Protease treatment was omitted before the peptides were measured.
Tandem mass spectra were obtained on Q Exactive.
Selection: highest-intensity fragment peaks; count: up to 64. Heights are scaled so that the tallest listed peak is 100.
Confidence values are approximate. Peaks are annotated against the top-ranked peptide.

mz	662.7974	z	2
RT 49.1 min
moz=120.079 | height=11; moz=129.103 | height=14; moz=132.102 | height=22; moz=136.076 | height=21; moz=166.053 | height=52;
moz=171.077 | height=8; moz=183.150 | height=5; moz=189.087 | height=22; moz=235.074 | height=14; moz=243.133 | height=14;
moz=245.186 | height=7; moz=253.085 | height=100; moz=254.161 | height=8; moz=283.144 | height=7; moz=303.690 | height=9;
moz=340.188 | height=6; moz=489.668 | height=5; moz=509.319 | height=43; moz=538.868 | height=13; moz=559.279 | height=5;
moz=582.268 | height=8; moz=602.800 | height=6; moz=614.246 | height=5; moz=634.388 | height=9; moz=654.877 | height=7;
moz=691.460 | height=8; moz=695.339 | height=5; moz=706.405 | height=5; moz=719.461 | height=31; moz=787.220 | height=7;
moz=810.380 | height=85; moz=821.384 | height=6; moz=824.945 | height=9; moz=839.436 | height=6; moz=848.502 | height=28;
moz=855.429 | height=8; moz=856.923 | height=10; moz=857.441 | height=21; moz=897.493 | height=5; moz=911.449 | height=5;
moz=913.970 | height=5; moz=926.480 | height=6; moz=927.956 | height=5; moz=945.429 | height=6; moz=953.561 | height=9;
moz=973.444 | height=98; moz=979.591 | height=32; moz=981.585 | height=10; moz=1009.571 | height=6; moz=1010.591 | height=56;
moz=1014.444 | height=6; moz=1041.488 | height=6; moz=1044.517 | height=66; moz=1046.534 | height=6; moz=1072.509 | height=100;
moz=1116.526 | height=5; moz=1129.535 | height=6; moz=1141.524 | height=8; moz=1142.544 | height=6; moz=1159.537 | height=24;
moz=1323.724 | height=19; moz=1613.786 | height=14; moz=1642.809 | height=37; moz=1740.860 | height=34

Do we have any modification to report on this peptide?
Yes. Modification(s): oxidation on M10.

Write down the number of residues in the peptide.
A total of 10 residues.

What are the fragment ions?
  166.053 y1 +M[+15.9949]
  253.085 y2 +S
  1014.444 y8
  582.268 b4
  695.339 b5 +L
  810.380 b6 +D
  973.444 b7 +Y
  1072.509 b8 +V
  1159.537 b9 +S
  189.087 y2-64
  235.074 y2-18
  1141.524 b9-18
  283.144 a2
  1044.517 a8
  120.079 immonium F
  136.076 immonium Y

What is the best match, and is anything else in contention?
- YFDRLDYVSM[+15.9949] (almost certain, 99%)